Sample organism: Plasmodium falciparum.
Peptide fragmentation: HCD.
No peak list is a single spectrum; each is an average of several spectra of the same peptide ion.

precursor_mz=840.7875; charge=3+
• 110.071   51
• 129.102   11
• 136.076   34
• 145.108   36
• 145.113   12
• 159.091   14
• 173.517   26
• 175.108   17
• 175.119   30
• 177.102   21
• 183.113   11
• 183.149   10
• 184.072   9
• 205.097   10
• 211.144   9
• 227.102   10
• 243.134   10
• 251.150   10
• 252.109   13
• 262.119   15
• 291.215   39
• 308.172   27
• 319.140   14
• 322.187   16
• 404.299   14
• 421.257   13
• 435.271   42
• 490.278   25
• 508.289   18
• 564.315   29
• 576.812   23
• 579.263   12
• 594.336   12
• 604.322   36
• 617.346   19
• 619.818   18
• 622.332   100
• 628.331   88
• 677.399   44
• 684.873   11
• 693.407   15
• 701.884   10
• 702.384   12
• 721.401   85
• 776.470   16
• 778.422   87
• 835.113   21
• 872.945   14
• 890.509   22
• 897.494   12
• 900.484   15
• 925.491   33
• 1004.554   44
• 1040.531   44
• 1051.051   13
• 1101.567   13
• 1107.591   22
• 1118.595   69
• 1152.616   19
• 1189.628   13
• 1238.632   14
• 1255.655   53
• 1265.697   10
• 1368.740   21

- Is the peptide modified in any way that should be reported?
  Yes, it has an iTRAQ 4-plex tag on the N-terminus.

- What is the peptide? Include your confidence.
    (itraq4)-YLSNVGFNIIHNNNVLELFR [near certain]

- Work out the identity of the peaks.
  Imm-H at 110.07, Imm-Y at 136.08, cleaved tag at 145.11, y1 at 175.12, internal-GF-CO at 177.10, internal-GF at 205.10, internal-LE at 243.13, internal-IH at 251.15, internal-HN at 252.11, internal-FN at 262.12, b1 at 308.17, internal-GFN at 319.14, y2 at 322.19, b2 at 421.26, y3 at 435.27, b3-H2O at 490.28, b3 at 508.29, y4 at 564.32, a4 at 594.34, b4-H2O at 604.32, y10-NH3 2+ at 619.82, b4 at 622.33, y10 2+ at 628.33, y5 at 677.40, y11 2+ at 684.87, a5 at 693.41, b11 2+ at 701.88, b11 2+ isotope at 702.38, b5 at 721.40, y6 at 776.47, b6 at 778.42, precursor-NH3 3+ at 835.11, b14 2+ at 872.95, y7 at 890.51, a7 at 897.49, y15 2+ at 900.48, b7 at 925.49, y8 at 1004.55, y9-NH3 at 1101.57, y9 at 1118.60, b9 at 1152.62, y10-NH3 at 1238.63, y10 at 1255.66, b10 at 1265.70, y11 at 1368.74

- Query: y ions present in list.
  y1, y2, y3, y4, y5, y6, y7, y8, y9, y10, y11 and y15.

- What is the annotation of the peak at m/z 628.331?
  mz=628.331; ion=y10 2+; description=the last 10 residues (HNNNVLELFR), charge 2+

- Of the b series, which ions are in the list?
  b1, b2, b3, b4, b5, b6, b7, b9, b10, b11 and b14.